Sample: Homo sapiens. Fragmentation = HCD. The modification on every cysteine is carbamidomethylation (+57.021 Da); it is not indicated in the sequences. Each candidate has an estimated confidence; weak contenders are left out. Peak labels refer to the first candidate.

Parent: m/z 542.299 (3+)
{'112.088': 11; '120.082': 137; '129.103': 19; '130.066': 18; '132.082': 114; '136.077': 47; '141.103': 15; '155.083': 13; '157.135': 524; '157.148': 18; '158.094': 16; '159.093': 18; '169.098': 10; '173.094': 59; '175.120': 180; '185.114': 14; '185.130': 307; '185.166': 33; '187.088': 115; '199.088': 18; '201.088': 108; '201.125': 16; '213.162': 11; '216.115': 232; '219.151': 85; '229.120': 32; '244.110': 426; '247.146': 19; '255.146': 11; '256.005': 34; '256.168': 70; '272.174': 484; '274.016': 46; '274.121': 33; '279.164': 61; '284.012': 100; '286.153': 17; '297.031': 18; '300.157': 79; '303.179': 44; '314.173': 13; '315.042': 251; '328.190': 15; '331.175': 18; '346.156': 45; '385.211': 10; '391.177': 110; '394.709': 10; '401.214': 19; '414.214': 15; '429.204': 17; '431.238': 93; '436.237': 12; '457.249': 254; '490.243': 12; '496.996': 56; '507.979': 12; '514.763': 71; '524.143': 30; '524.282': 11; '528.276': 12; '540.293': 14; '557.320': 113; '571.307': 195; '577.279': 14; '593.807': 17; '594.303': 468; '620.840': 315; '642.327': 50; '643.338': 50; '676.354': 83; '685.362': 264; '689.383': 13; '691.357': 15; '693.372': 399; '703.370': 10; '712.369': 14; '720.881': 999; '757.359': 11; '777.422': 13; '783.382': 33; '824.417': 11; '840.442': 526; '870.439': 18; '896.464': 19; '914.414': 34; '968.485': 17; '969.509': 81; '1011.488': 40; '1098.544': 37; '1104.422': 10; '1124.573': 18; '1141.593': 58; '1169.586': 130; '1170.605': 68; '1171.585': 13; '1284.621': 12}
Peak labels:
- y1 +R, 175.120
- y2 +P, 272.174
- y3 +E, 401.214
- y4 +R, 557.320
- y4 2+, 279.164
- y7 2+ +LQD, 457.249
- y8 2+ +D, 514.763
- y9 2+ +L, 571.307
- y10 2+ +V, 620.840
- y11 2+ +E, 685.362
- y12 2+ +A, 720.881
- y13 2+ +L, 777.422
- b2 +AL, 185.130
- b3 +A, 256.168
- b4 +E, 385.211
- y1-NH3, 158.094
- y2-NH3, 255.146
- y4-NH3, 540.293
- y6-NH3, 783.382
- y7-NH3, 896.464
- y8-NH3, 1011.488
- y9-NH3, 1124.573
- y11-H2O 2+, 676.354
- y12-NH3 2+, 712.369
- a2, 157.135
- int AE-CO, 173.094
- int VL-CO, 185.166
- int AE, 201.088
- int EV-CO, 201.125
- int VL, 213.162
- int EV, 229.120
- int RE, 286.153
- int AEV, 300.157
- int LAE, 314.173
- int VLD, 328.190
- imm(R-NH3), 112.088
Sequence: ALAEVLDLQDREPR
Estimated probability: 0.99
Modified residues: none
Chemical formula: C69H117N21O24
Theoretical neutral mass: 1623.8580 Da
Matched intensity: 51%
Bonds covered: 11 of 13
From protein: Agouti-related protein (AGRP, O00253)
Taxon: Homo sapiens
Residues the ladder does not order: L8-D10